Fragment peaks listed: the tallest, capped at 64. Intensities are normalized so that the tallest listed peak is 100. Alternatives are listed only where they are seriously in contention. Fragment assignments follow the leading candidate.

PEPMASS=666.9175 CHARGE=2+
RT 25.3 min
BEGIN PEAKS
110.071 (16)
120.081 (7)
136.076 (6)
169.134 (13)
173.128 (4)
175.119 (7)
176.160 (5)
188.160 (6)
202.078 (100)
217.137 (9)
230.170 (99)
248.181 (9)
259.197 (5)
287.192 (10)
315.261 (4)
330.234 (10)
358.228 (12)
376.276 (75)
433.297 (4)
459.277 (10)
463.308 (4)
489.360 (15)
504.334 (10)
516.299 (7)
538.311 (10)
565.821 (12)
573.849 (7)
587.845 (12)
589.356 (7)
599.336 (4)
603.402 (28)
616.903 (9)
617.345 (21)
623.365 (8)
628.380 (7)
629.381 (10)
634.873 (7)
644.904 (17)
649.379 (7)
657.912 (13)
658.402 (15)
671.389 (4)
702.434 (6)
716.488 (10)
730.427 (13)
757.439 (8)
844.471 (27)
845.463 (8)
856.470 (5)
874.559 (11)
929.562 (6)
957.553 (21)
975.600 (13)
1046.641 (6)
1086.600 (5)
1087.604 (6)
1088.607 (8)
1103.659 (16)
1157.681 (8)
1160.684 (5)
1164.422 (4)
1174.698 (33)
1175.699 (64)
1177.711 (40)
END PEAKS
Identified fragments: whole tag at 230.170 | y1 at 376.276 | y3 at 603.402 | b7 at 844.471 | b5 at 617.345 | b8 at 957.553 | y2 at 489.360 | prec-NH3^2 at 658.402 | b6 at 730.427 | y7 at 975.600 | prec-H2O^2 at 657.912 | b2 at 358.228 | y6 at 874.559 | b3 at 459.277 | a2 at 330.234 | b1 at 287.192 | y4 at 716.488 | b4 at 516.299 | y8 at 1046.641 | a8 at 929.562 | a6 at 702.434 | a1 at 259.197 | b5-H2O at 599.336
Possible identities:
* (+229.16)-GATGTINIK(+229.16), 99%
Modifications: a TMT 6/10/11-plex tag on the N-terminus and a TMT 6/10/11-plex tag on K9; Chemical formula: C53[13C]8H107N13[15N]2O17; Theoretical neutral mass: 1331.8178 Da; Error: +2.0 ppm; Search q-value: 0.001; Protein match: TonB-dependent receptor (EG352_02450, A0AAD0YQ15); Precursor neutral mass: 1331.820 Da

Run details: Biological source: Chryseobacterium sp. P567. The digestion used trypsin. MS instrument: Orbitrap Exploris 480 | fragmentation: HCD.